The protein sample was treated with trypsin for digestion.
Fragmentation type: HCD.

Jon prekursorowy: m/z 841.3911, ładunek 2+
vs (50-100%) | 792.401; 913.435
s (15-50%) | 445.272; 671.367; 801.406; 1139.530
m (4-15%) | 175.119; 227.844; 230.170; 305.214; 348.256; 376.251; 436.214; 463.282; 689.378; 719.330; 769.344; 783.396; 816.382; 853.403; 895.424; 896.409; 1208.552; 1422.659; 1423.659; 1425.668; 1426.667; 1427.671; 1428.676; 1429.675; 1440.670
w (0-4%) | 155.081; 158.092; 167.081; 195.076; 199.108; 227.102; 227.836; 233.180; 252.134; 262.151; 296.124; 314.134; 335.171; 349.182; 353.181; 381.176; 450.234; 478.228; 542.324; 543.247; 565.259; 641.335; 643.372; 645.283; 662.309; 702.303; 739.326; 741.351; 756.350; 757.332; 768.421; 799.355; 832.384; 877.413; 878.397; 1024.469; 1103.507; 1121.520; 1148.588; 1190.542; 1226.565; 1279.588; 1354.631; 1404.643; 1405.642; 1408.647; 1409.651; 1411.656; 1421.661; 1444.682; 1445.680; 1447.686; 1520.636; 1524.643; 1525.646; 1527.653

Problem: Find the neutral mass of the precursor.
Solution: It comes to 1680.768 Da, via (m/z − 1.00728) × 2.

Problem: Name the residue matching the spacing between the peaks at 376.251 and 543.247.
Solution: Spacing 166.996 -> serine (S) with phosphorylation, residue mass 166.998.

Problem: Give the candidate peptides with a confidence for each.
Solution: (tmtpro)-AS(ph)PEPPGPESSSR
Est. probability: 0.99
Alternatives: nothing close

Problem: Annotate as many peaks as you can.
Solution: precursor-H3PO4^2 792.401; y9 913.435; y11 1139.530; b2-H3PO4 445.272; b4-H3PO4 671.367; y9-NH3 896.409; b4 769.344; y4 436.214; y9-H2O 895.424; b1 376.251; y1 175.119; y8 816.382; y7 719.330; a1 348.256; intact tag 305.214; y12-H3PO4 1208.552; y6 662.309; int. PE 227.102; int. EPPG 381.176; y8-NH3 799.355; precursor-H2O^2 832.384; int. PEPPG 478.228; a4 741.351; y11-H2O 1121.520; y10-H2O 1024.469; int. PG 155.081; b3-H3PO4 542.324; b2 543.247; int. PPG 252.134; int. PES 314.134; b9-H3PO4 1148.588; y5 565.259; y3 349.182; y6-NH3 645.283; int. PE-CO 199.108; y1-NH3 158.092; y7-NH3 702.303; y2 262.151; b5-H3PO4 768.421; int. PES-H2O 296.124

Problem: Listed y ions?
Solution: y1, y2, y3, y4, y5, y6, y7, y8, y9 and y11.